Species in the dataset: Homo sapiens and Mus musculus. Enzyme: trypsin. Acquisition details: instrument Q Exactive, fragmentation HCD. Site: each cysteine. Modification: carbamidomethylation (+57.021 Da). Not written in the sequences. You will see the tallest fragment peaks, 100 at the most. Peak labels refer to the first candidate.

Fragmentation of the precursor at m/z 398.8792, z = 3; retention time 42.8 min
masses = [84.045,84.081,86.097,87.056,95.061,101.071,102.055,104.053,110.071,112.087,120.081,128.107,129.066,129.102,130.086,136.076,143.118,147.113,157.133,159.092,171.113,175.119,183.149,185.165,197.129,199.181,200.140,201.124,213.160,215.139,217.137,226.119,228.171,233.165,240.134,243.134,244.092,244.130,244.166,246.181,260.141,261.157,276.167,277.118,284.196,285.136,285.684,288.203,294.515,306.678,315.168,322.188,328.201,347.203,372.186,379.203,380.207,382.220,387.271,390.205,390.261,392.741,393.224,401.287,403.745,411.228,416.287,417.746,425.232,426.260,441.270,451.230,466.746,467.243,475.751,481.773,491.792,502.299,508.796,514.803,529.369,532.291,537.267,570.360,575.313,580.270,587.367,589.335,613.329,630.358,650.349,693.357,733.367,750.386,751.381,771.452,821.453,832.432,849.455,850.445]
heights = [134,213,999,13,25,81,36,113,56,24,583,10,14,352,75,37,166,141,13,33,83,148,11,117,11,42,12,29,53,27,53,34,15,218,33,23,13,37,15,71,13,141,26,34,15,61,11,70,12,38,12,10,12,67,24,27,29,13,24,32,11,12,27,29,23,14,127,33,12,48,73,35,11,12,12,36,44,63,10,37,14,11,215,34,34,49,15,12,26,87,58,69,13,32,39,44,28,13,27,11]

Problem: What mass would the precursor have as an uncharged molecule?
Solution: 1193.616 Da. Working: subtract the proton mass 1.00728 from the m/z, then multiply by 3.

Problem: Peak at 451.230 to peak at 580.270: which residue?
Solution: The observed gap, 129.040, agrees with the residue mass of glutamate (E), 129.043.

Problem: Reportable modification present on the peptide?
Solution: Modifications to report: none.

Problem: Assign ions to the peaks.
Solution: immonium E-18 = 84.045; immonium K-17 = 84.081; immonium L/I = 86.097; immonium E = 102.055; immonium M = 104.053; immonium R-17 = 112.087; immonium F = 120.081; y1 = 175.119; a2 = 217.137; y3^2 = 226.119; internal LEF = 390.205; y6^2 = 411.228; y3 = 451.230; y7-18^2 = 466.746; y7-18^2+i = 467.243; y7^2 = 475.751; y8^2 = 532.291; y4 = 580.270; y5 = 693.357; y6 = 821.453

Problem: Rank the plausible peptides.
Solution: MLEKLEFER [0.99]

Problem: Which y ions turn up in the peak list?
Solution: y1, y3, y4, y5, y6, y7 and y8.